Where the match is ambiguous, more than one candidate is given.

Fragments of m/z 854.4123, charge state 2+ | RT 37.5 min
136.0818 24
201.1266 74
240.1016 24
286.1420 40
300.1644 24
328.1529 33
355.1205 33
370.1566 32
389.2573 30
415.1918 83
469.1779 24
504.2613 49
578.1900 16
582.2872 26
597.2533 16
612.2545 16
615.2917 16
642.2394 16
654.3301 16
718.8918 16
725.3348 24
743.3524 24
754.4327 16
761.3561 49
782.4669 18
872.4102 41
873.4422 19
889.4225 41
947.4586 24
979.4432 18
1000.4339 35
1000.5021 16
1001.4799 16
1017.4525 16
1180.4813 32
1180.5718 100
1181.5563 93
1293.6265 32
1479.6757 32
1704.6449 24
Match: DIGEIYQQEQDLEK 99%
Modifications: none | Mass error: +5.9 ppm | Share of listed intensity explained: 61% | Bonds covered: 8 of 13 | Measured neutral mass: 1706.810 Da
Fragment assignments:
ion	m/z
a2	201.1266
b3	286.1420
b4	415.1918
y4	504.2613
y9-NH3++	582.2872
y5-NH3	615.2917
y6-H2O	743.3524
y6	761.3561
y7-NH3	872.4102
y7	889.4225
b8	947.4586
y8-NH3	1000.4339
y8	1017.4525
y9	1180.5718
y9 isotope	1181.5563
y10	1293.6265
y12	1479.6757

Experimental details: Species listed for the study: Arabidopsis thaliana and Zea mays. Digestion: trypsin. Recorded on TripleTOF 5600.